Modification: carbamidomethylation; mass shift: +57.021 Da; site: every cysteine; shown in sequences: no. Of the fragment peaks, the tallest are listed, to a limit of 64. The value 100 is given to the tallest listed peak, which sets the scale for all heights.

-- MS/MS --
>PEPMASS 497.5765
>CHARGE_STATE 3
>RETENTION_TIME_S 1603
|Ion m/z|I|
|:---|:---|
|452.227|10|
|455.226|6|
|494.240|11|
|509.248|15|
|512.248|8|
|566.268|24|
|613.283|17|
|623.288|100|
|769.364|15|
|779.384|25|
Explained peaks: 452.23 (y4), 509.25 (y5), 566.27 (y6), 623.29 (y7), 779.38 (y9), 613.28 (b7), 769.36 (b9), 455.23 (internal PGGSGV)
What it could be:
1. WAPGGSGVGVGGGGGYR | very likely, 90%
Modifications: none
Formula: C65H95N21O20
Share of listed intensity explained: 92%
Cleavages seen: 7 of 16
Measured neutral mass: 1489.708 Da
Order taken from the database: W1-G7, G14-R17

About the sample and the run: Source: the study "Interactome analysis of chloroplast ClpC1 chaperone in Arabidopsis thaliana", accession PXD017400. The origin of the sample is Arabidopsis thaliana. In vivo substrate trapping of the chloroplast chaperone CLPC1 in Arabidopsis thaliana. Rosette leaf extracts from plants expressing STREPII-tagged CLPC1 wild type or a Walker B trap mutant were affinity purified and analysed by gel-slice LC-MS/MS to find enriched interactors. Sample details: material: rosette leaf, StrepTactin affinity eluate. Cleaved with trypsin. MS instrument: Q Exactive.